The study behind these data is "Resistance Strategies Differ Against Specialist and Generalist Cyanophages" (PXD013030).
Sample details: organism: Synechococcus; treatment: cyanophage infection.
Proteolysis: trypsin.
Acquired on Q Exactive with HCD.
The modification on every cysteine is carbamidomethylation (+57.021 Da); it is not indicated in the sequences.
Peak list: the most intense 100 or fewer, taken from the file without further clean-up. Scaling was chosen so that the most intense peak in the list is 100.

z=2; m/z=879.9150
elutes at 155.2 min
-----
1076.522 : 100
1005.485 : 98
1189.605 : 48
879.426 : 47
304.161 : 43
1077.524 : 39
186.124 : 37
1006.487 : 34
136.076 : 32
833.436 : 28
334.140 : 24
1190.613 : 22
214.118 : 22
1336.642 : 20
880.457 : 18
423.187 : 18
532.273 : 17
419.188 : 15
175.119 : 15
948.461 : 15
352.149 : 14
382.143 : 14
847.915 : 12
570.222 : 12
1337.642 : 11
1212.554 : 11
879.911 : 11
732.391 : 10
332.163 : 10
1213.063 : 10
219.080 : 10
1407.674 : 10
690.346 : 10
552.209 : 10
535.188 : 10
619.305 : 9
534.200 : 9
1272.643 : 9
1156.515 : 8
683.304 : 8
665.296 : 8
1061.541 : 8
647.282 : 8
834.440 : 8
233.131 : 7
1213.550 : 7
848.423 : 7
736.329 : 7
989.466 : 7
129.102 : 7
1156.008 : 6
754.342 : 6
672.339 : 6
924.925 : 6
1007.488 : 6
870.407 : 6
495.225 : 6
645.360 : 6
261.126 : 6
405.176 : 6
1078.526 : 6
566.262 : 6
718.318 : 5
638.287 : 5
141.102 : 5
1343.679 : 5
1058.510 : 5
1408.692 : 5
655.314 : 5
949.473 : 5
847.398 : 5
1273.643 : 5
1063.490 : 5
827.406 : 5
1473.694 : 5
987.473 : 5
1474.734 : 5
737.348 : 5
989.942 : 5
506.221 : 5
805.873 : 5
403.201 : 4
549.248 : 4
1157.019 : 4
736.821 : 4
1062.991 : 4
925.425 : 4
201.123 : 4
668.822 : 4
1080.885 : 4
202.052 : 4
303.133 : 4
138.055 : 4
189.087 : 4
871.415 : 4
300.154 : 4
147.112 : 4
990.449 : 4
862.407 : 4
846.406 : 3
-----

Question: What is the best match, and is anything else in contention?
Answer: STYAM(+15.99)LAGDTSILDER
P(correct): 99%

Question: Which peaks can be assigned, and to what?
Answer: immonium Y (136.08), y(1) (175.12), b(2) (189.09), SI internal (201.12), AM(+15.99) internal (219.08), M(+15.99)L-28 internal (233.13), M(+15.99)L internal (261.13), y(2) (304.16), AM(+15.99)L internal (332.16), b(3)-18 (334.14), b(3) (352.15), YAM(+15.99) internal (382.14), AM(+15.99)LA internal (403.20), b(4)-18 (405.18), y(3) (419.19), b(4) (423.19), YAM(+15.99)L internal (495.23), b(5)-64 (506.22), y(4) (532.27), b(5)-18 (552.21), b(5) (570.22), b(6)-64 (619.31), y(5) (645.36), a(6) (655.31), b(6)-18 (665.30), y(12)^2+ (668.82), b(6) (683.30), b(7)-64 (690.35), y(6) (732.39), b(7)-18 (736.33), b(7) (754.34), y(7) (833.44), y(7) iso1 (834.44), prec-64^2+ (847.92), prec-64^2+ iso1 (848.42), prec^2+ (879.91), y(8) (948.46), y(9)-18 (987.47), y(9) (1005.49), y(9) iso1 (1006.49), y(9) iso2 (1007.49), y(10)-18 (1058.51), y(10) (1076.52), y(10) iso1 (1077.52), y(10) iso2 (1078.53), y(11) (1189.61), y(11) iso1 (1190.61), y(12)-64 (1272.64), y(12)-64 iso1 (1273.64), y(12) (1336.64), y(12) iso1 (1337.64), y(13)-64 (1343.68), y(13) (1407.67)

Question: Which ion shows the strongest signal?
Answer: The m/z 1076.522 peak is y(10), meaning the last 10 residues (AGDTSILDER), charge 1+.

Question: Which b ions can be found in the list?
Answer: b2, b3, b4, b5, b6 and b7.

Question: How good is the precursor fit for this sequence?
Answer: The calculated value is m/z 879.9144, and the resulting error is +0.7 ppm.

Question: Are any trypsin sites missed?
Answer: Missed sites: 0.